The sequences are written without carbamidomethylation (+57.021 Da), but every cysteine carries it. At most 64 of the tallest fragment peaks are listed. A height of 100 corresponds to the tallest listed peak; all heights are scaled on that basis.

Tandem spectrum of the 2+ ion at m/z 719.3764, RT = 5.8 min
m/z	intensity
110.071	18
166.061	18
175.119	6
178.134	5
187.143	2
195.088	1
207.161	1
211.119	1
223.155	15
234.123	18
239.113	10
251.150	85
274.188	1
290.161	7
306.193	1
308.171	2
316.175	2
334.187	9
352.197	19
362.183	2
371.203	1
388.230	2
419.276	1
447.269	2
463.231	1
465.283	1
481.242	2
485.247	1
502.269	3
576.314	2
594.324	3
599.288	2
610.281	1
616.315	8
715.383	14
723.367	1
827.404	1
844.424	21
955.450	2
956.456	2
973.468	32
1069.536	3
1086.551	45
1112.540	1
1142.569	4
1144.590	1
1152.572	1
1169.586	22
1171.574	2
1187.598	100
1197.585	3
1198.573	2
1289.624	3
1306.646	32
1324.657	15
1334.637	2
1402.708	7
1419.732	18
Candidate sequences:
* LHTLEEVNNNVR, probability 99%
Intensity explained: 81%
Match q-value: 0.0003
Observed mass: 1436.738 Da
Assignments: 175.119 [y1], 274.188 [y2], 388.230 [y3], 502.269 [y4], 616.315 [y5], 715.383 [y6], 844.424 [y7], 973.468 [y8], 1086.551 [y9], 1187.598 [y10], 1324.657 [y11], 251.150 [b2], 352.197 [b3], 465.283 [b4], 594.324 [b5], 723.367 [b6], 362.183 [b6²⁺], 371.203 [y3-NH3], 485.247 [y4-NH3], 599.288 [y5-NH3], 827.404 [y7-NH3], 955.450 [y8-H2O], 1169.586 [y10-H2O], 1306.646 [y11-H2O], 334.187 [b3-H2O], 447.269 [b4-H2O], 576.314 [b5-H2O], 223.155 [a2], 211.119 [internal-HT-CO], 239.113 [internal-HT], 481.242 [internal-HTLE], 110.071 [H immonium]

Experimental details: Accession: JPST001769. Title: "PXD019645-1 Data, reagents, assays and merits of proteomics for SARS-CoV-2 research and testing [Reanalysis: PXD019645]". The digestion used trypsin. The peptides were measured on Orbitrap Fusion Lumos.